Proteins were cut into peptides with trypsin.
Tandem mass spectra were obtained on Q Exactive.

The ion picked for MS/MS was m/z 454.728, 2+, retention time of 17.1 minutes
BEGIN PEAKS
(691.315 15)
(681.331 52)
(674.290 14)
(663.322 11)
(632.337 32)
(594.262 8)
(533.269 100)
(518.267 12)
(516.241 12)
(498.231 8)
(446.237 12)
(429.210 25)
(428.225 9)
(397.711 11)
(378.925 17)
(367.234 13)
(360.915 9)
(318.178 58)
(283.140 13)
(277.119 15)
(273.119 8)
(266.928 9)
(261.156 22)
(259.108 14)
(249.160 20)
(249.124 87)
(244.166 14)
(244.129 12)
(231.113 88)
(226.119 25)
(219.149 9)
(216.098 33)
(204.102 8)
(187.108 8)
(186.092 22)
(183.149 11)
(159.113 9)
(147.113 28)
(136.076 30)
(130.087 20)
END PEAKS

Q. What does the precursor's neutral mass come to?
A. It is 907.441 Da, since (m/z − 1.00728) × 2 gives that value.

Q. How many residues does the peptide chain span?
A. A total of 8 residues.

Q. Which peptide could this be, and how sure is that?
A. EFVSQGNK
Confidence: high

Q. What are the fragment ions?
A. 147.11 is y1, 261.16 is y2, 318.18 is y3, 446.24 is y4, 533.27 is y5, 632.34 is y6, 277.12 is b2, 130.09 is y1-NH3, 244.13 is y2-NH3, 428.23 is y4-H2O, 429.21 is y4-NH3, 516.24 is y5-NH3, 259.11 is b2-H2O, 249.12 is a2, 159.11 is int VS-CO, 187.11 is int VS, 216.10 is int SQ, 273.12 is int SQG

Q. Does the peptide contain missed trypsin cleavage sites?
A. Missed sites: 0.

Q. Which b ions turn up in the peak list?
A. b2.

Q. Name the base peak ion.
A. m/z 533.269, ion y5, the last 5 residues (SQGNK), charge 1+.